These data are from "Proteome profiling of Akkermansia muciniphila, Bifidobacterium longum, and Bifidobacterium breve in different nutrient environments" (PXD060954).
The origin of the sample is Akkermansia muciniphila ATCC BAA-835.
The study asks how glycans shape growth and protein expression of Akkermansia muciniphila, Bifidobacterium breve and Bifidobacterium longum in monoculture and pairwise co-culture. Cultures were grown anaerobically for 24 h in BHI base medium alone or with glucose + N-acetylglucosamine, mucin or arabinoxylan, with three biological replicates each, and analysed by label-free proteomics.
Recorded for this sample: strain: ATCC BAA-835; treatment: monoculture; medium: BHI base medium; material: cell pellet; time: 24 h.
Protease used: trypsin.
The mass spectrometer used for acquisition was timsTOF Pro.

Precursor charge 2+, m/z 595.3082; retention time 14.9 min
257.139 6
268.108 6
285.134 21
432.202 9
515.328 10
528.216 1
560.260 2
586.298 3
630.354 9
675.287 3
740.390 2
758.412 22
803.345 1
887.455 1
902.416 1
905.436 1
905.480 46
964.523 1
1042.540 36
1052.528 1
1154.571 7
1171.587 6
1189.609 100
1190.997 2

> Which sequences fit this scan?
{"FHFQDGAVLR": "99%"}

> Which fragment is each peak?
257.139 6 a2
268.108 6 ?
285.134 21 b2
432.202 9 b3
515.328 10 y5
528.216 1 internal-HFQD
560.260 2 b4
586.298 3 p-H2O++
630.354 9 y6
675.287 3 b5
740.390 2 ?
758.412 22 y7
803.345 1 b7
887.455 1 ?
902.416 1 b8
905.436 1 ?
905.480 46 y8
964.523 1 ?
1042.540 36 y9
1052.528 1 ?
1154.571 7 ?
1171.587 6 ?
1189.609 100 p
1190.997 2 ?

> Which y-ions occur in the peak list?
y5, y6, y7, y8 and y9.

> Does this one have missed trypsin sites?
No, none.

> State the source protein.
UTP--glucose-1-phosphate uridylyltransferase (Amuc_1741, B2UMK3), residues 429 to 438.